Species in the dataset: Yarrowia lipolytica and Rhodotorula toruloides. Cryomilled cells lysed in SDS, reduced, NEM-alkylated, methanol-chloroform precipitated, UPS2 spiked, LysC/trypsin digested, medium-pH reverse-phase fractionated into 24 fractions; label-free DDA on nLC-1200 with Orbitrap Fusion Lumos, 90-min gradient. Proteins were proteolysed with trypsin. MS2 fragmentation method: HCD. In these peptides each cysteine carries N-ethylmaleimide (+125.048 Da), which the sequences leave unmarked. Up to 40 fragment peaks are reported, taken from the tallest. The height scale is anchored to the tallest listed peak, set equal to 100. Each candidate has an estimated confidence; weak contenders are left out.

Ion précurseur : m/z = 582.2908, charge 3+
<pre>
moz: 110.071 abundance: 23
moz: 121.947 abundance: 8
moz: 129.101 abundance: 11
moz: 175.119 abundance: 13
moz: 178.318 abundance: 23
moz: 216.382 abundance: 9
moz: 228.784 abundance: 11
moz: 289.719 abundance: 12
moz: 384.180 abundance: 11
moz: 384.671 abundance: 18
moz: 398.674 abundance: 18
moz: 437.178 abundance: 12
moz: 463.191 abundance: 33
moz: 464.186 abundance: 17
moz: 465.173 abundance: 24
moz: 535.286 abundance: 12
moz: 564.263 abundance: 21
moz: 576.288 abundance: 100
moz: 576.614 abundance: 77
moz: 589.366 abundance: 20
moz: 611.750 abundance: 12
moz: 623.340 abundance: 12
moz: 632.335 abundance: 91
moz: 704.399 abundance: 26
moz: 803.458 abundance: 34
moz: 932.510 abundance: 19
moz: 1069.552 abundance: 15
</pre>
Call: QSEHPPHEVDTVITR
Estimated probability: 99%
Other possibilities: none in contention
Modified residues: none | Mass error: -2.0 ppm | Intensity explained: 79% | Bonds covered: 7 of 14 | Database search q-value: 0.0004 | Neutral mass: 1743.851 Da | Specificity: one end was not made by the enzyme
Peaks accounted for:
- 110.071: Imm-H
- 175.119: y_1
- 398.674: b_7-NH3++
- 463.191: b_8-NH3++
- 464.186: b_4-H2O
- 465.173: b_4-NH3
- 535.286: y_9++
- 576.288: prec-H2O+++
- 576.614: prec-NH3+++
- 589.366: y_5
- 623.340: y_11-H2O++
- 632.335: y_11++
- 704.399: y_6
- 803.458: y_7
- 932.510: y_8
- 1069.552: y_9